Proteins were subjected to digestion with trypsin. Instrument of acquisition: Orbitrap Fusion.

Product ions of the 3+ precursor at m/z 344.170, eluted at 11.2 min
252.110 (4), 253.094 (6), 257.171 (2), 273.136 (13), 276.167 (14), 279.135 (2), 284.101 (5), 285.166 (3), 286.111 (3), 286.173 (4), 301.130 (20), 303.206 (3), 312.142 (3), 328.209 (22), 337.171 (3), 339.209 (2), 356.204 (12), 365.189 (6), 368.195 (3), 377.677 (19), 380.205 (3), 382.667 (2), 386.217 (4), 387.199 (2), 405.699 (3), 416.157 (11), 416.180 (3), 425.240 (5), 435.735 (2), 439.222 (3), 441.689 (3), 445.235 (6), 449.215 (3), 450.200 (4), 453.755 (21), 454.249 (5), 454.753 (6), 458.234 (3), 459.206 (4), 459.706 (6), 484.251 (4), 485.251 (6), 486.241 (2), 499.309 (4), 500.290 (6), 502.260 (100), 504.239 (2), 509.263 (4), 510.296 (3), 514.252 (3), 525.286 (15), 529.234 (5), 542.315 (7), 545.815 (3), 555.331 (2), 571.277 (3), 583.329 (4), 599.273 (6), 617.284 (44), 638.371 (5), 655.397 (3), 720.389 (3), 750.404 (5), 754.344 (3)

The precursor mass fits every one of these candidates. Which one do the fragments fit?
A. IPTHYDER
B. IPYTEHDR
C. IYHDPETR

Option C: IYHDPETR.

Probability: 0.99
Matched peaks:
y4 502.260
y5 617.284
internal-YH 301.130
y6++ 377.677
y2 276.167
internal-YHD 416.157
y5-H2O 599.273
internal-HD 253.094
b4 529.234
y7-H2O++ 450.200
a3 386.217
y7++ 459.206
y4-H2O 484.251
y6 754.344
y3-H2O 387.199